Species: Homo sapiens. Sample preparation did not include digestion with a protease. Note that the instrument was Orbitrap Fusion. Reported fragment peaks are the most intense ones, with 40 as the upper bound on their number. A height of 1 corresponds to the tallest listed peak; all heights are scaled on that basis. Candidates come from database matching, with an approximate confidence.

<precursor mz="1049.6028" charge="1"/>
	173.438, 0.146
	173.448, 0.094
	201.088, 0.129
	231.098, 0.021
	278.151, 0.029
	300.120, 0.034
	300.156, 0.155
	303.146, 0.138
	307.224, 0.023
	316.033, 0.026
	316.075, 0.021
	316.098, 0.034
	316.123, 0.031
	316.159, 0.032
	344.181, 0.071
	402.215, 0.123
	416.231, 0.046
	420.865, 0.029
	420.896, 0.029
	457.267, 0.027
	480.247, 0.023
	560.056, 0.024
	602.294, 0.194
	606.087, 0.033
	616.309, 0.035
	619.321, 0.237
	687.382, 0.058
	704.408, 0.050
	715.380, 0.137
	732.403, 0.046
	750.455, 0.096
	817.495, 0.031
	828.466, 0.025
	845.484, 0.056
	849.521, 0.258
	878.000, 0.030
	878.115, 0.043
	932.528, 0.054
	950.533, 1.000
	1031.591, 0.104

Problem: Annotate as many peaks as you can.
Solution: 750.455 -> y(6), 849.521 -> y(7) +V, 201.088 -> b(2) +AE, 300.156 -> b(3) +V, 619.321 -> b(5) +YR, 732.403 -> b(6) +I, 845.484 -> b(7) +L, 932.528 -> b(8) +S, 602.294 -> b(5)-17, 715.380 -> b(6)-17, 828.466 -> b(7)-17, 704.408 -> a(6), 817.495 -> a(7), 1031.591 -> precursor-18

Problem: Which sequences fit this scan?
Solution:
  AEVYRILSV (confident)

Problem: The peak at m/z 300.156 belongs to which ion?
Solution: Identity of m/z 300.156: b(3) - the first 3 residues (AEV), charge 1+.

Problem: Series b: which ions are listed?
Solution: b2, b3, b5, b6, b7 and b8.